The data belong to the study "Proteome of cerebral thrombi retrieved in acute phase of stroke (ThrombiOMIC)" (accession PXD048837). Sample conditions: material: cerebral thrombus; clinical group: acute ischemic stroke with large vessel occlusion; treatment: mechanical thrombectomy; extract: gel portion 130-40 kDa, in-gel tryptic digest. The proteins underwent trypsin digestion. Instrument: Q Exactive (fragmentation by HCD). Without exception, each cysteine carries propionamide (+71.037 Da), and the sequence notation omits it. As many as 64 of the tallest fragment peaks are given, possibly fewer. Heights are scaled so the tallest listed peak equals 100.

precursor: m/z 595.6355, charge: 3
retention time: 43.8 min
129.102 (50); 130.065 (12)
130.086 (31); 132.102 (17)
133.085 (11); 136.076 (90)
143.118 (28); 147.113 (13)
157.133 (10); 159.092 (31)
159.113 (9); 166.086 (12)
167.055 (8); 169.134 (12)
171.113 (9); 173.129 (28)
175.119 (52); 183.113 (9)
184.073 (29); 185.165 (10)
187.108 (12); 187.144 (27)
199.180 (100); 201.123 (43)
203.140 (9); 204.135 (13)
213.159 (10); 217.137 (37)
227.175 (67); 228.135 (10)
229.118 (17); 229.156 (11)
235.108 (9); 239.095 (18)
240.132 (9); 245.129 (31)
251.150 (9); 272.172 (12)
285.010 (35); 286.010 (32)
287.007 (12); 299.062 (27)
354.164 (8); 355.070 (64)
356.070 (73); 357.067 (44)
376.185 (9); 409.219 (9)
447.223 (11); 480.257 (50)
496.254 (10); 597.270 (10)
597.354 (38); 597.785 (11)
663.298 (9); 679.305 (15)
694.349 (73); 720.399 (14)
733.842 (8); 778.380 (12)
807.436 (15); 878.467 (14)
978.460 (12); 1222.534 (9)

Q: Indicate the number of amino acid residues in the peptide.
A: It contains 16 residues.

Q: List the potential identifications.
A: MLVDYGVEALVDAFSR
ID confidence: 99%
Also possible: nothing close

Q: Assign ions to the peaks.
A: Y immonium = 136.076; y1 = 175.119; a2 = 217.137; b2 = 245.129; y3 = 409.219; y4 = 480.257; b6 = 679.305; y6 = 694.349; b7 = 778.380; y7 = 807.436; y8 = 878.467; b9 = 978.460

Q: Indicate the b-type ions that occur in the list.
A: b2, b6, b7 and b9.

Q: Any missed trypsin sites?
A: None.

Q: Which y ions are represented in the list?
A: y1, y3, y4, y6, y7 and y8.